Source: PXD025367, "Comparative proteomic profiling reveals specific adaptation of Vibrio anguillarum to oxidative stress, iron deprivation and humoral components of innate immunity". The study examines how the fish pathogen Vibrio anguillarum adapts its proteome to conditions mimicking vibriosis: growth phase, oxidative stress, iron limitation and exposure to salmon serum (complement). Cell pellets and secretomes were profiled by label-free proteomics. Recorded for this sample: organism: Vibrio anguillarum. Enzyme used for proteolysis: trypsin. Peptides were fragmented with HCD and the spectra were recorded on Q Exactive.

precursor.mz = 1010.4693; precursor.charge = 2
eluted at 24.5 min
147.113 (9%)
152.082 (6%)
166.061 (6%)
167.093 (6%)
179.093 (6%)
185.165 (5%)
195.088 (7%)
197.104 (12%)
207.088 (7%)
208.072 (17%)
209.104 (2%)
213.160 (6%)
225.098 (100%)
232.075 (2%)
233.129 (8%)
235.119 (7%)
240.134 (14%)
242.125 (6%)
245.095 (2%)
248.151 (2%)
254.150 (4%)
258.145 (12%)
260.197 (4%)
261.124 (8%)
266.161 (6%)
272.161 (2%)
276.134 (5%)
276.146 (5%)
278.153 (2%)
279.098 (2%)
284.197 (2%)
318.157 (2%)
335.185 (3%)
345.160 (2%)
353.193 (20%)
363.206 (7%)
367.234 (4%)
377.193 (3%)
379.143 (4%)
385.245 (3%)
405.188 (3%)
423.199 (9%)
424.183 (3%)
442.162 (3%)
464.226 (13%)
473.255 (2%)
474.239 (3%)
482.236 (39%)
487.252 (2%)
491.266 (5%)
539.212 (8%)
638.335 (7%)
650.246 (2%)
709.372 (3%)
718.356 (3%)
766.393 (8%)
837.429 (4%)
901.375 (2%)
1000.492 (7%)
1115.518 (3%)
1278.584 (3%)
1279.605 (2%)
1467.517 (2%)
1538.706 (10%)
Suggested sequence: SHKEPYYDYAGAFQCLK (99%)
Elemental formula: C93H130N22O27S; Theoretical neutral mass: 2018.9196 Da; Precursor error: +2.2 ppm; Neutral mass: 2018.924 Da
Annotated peaks:
ion	m/z
y1 +K	147.113
y2 +L	260.197
y3 +C	363.206
y4 +Q	491.266
y5 +F	638.335
y6 +A	709.372
y7 +G	766.393
y8 +A	837.429
y9 +Y	1000.492
y10 +D	1115.518
y11 +Y	1278.584
y13 +PY	1538.706
b2 +SH	225.098
b3 +K	353.193
b4 +E	482.236
y4-18	473.255
y4-17	474.239
b2-18	207.088
b3-18	335.185
b4-18	464.226
a2	197.104
int. QC	232.075
int. PY-28	233.129
int. KE-18	240.134
int. KE	258.145
int. PY	261.124
int. HK	266.161
int. FQ	276.134
int. YD	279.098
int. QCL	345.160
int. FQC	379.143
int. YYD	442.162
int. PYYD	539.212